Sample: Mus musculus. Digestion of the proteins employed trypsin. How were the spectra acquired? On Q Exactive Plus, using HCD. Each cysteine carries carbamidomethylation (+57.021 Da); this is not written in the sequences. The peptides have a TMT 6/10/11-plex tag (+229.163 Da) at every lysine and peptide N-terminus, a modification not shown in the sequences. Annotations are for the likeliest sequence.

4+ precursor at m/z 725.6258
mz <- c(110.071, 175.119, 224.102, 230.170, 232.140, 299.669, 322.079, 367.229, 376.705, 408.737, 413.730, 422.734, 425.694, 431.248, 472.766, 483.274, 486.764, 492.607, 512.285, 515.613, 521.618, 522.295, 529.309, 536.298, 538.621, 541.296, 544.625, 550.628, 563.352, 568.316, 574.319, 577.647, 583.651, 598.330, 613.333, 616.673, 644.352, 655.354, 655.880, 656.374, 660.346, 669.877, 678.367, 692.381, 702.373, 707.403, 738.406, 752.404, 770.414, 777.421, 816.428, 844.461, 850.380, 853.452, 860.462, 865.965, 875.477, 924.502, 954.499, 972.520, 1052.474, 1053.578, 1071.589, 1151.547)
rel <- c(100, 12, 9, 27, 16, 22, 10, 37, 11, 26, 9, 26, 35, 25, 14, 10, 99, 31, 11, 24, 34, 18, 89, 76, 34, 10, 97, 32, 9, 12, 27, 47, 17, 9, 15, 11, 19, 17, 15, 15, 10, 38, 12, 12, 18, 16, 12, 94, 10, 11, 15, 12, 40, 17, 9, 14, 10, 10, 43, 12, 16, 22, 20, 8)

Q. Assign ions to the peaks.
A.
175.12: y1
232.14: y2
529.31: y5
850.38: y8
425.69: y8(2+)
1052.47: y10
1151.55: y11
367.23: b1
563.35: b3
707.40: b5
844.46: b6
422.73: b6(2+)
972.52: b7
486.76: b7(2+)
1071.59: b8
536.30: b8(2+)
613.33: b10(2+)
669.88: b11(2+)
738.41: b12(2+)
492.61: b12(3+)
521.62: b13(3+)
550.63: b14(3+)
583.65: b15(3+)
924.50: b16(2+)
616.67: b16(3+)
512.29: y5-NH3
598.33: y6-H3PO4
299.67: y6-H3PO4(2+)
655.35: y7-H3PO4
752.40: y8-H3PO4
376.71: y8-H3PO4(2+)
853.45: y9-H3PO4
413.73: b6-H2O(2+)
1053.58: b8-H2O
816.43: b14-H2O(2+)
865.97: b15-H2O(2+)
322.08: int PGS[Phospho]
110.07: Imm-H
230.17: whole tag

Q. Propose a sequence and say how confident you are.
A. HPVGSHQVPGLHSSVVTTPGS[Phospho]PSLGR (very strong)

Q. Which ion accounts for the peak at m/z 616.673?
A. m/z 616.673 is assigned as b16(3+), that is, the first 16 residues (HPVGSHQVPGLHSSVV), charge 3+.

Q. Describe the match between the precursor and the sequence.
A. We calculate m/z 725.6249, so the error is +1.3 ppm.

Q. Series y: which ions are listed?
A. y1, y2, y5, y8, y10 and y11.